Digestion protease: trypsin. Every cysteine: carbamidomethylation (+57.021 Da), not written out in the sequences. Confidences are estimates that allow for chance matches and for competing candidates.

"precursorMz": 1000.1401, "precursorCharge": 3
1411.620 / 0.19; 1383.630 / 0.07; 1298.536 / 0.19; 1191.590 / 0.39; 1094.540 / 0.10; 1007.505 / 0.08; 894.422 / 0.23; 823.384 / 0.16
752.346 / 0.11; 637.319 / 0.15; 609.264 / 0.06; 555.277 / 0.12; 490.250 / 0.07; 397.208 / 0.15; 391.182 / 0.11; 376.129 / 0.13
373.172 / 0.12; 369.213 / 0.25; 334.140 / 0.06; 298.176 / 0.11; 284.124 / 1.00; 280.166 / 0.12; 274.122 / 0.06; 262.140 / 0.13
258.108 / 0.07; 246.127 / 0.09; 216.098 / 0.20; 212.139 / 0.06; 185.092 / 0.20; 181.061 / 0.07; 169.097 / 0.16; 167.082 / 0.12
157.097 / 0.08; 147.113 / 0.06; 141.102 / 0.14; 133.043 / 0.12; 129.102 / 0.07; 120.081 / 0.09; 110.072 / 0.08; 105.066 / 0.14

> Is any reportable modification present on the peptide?
Yes, it carries deamidation on N11.

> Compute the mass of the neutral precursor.
2997.398 Da, the result of (m/z minus 1.00728) times 3.

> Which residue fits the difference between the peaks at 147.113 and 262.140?
The gap amounts to 115.027; the matching residue is aspartate (D) at residue mass 115.027.

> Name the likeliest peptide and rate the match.
SQCLAEIEHDN(deam)IPADLPSIAADFVEDK
Certainty: 90%
Other possibilities: none close

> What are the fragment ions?
110.072 [imm. H] | 120.081 [imm. F] | 129.102 [y1-H2O] | 133.043 [imm. C(cam)] | 141.102 [internal-PA-CO] | 147.113 [y1] | 157.097 [internal-PS-CO] | 167.082 [internal-PS-H2O] | 169.097 [internal-PA] | 185.092 [internal-PS] | 216.098 [b2] | 246.127 [internal-CL-CO] | 258.108 [internal-AAD] | 262.140 [y2] | 274.122 [internal-CL] | 280.166 [internal-LPS-H2O] | 284.124 [internal-PAD] | 298.176 [internal-LPS] | 334.140 [internal-ADF] | 369.213 [internal-PSIA] | 373.172 [y3-H2O] | 376.129 [b3] | 391.182 [y3] | 397.208 [internal-N(deam)IPA] | 490.250 [y4] | 555.277 [internal-PSIAAD] | 637.319 [y5] | 752.346 [y6] | 823.384 [y7] | 894.422 [y8] | 1007.505 [y9] | 1094.540 [y10] | 1191.590 [y11] | 1298.536 [b11] | 1383.630 [a12] | 1411.620 [b12]

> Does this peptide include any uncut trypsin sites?
None were missed.

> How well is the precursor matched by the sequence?
Calculated m/z 1000.1377 implies an error of +2.4 ppm.

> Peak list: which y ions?
y1, y2, y3, y4, y5, y6, y7, y8, y9, y10 and y11.

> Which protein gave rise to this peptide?
Albumin (Alb, P02770), residues 311 to 337.